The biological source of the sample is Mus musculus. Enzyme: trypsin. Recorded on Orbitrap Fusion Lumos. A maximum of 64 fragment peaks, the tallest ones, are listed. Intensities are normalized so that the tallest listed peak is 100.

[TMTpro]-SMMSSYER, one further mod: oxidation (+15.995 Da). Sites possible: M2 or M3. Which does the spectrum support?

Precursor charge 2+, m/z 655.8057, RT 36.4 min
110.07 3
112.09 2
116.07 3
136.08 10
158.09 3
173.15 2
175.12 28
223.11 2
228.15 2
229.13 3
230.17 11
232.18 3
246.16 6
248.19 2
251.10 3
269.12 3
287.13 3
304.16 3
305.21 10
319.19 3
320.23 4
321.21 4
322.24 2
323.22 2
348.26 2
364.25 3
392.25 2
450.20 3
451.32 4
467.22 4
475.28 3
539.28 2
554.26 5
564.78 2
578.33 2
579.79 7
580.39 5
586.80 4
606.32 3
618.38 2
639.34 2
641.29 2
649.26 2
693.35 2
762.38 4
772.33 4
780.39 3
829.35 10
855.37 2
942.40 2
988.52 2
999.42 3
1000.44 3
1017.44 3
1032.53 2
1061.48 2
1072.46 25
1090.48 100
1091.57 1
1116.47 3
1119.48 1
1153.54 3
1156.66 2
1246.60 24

The site is M2: [TMTpro]-SM[Oxidation]MSSYER. Evidence: b2 at 539.28 and y6 at 772.33. Fits M2. Does not fit M3.

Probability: 0.99
Fragment assignments: R-NH3 immonium = 112.09 | Y immonium = 136.08 | y1-NH3 = 158.09 | y1 = 175.12 | y2-NH3 = 287.13 | y2 = 304.16 | tag ion = 305.21 | a1 = 364.25 | b1 = 392.25 | y3-NH3 = 450.20 | y3 = 467.22 | b2-CH4SO = 475.28 | b2 = 539.28 | y4 = 554.26 | b3-CH4SO = 606.32 | y5 = 641.29 | b4-CH4SO = 693.35 | y6 = 772.33 | b5-CH4SO = 780.39 | y7-CH4SO = 855.37